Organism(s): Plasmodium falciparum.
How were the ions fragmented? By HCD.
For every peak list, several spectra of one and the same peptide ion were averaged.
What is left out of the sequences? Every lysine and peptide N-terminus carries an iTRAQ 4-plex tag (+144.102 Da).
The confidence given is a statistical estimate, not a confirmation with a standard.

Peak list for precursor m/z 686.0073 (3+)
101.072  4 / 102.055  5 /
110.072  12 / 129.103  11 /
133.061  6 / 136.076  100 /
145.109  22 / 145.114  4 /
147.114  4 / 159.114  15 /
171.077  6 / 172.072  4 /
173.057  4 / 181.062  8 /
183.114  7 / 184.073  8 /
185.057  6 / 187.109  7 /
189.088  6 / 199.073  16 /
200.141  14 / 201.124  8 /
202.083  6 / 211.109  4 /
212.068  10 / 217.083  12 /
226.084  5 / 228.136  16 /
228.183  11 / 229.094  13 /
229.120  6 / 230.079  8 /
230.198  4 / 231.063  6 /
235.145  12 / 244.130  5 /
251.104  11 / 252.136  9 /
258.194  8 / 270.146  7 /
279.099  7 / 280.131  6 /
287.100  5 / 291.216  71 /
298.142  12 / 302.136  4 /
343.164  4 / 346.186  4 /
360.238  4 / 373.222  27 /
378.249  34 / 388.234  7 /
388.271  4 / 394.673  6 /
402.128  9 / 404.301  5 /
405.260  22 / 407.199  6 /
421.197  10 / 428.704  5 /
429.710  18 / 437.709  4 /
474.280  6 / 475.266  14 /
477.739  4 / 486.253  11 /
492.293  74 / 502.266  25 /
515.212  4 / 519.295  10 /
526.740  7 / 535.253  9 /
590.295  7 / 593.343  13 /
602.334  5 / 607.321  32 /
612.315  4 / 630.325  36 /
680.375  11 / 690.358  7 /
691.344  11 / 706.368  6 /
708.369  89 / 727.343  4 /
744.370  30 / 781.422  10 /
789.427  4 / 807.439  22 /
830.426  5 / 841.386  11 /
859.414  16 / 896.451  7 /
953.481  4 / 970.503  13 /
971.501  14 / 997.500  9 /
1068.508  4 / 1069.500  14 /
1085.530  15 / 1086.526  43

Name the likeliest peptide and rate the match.
1. IDEQNNLDYVTDNSK (99%)

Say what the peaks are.
imm(Q) (101.072), imm(E) (102.055), imm(Y) (136.076), whole tag (145.109), internal VT-H2O (183.114), internal NS-H2O (184.073), internal TD-CO (189.088), internal TD-H2O (199.073), internal NL-CO (200.141), internal VT (201.124), internal NS (202.083), internal TD (217.083), internal NL (228.136), internal NN (229.094), internal LD (229.120), internal DN (230.079), a1 (230.198), internal DY-CO (251.104), b1 (258.194), internal DY (279.099), y1 (291.216), internal NLD (343.164), y2-H2O (360.238), b2 (373.222), y2 (378.249), y3-H2O (474.280), y3-NH3 (475.266), y3 (492.293), b3 (502.266), y4-NH3 (590.295), a4 (602.334), y4 (607.321), b4-H2O (612.315), b4 (630.325), y5-H2O (690.358), y5-NH3 (691.344), y5 (708.369), b5-NH3 (727.343), b5 (744.370), y6-H2O (789.427), y6 (807.439), b6-NH3 (841.386), b7-H2O (953.481), y7 (970.503), b7 (971.501), b8-H2O (1068.508), b8-NH3 (1069.500), y8 (1085.530), b8 (1086.526)

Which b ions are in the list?
b1, b2, b3, b4, b5, b7 and b8.

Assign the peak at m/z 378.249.
Ion y2 is the peak at m/z 378.249: the last 2 residues (SK), charge 1+.

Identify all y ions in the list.
y1, y2, y3, y4, y5, y6, y7 and y8.